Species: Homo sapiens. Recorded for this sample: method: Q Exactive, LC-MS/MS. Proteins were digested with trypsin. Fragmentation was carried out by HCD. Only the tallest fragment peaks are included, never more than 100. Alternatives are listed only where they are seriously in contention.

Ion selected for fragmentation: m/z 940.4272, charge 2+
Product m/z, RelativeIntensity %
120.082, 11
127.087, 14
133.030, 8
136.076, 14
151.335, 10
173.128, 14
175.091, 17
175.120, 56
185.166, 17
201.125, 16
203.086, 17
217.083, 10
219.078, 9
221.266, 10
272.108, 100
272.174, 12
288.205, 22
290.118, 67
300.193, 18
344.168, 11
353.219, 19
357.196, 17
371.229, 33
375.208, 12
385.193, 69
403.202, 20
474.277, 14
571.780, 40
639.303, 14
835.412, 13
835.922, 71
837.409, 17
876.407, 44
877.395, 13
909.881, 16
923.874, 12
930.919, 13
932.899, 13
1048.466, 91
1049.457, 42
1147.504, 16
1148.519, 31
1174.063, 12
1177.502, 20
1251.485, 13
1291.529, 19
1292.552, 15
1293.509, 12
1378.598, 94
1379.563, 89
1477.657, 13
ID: AMSLVSNEGDSEQN[+0.9840]EIR
Certainty: favoured
Also possible: AMSLVSNEGDSEQ[+0.9840]NEIR [outside chance]
Protein's organism: Homo sapiens
Measured neutral mass: 1878.840 Da
Ions assigned (first sequence):
175.120,y1
288.205,y2
876.407,y7
1048.466,y9
1177.502,y10
1291.529,y11
1378.598,y12
1477.657,y13
203.086,b2
290.118,b3
403.202,b4
272.108,b3-H2O
385.193,b4-H2O
175.091,a2
375.208,a4
173.128,internal-SL-CO
201.125,internal-SL
217.083,internal-SE
300.193,internal-SLV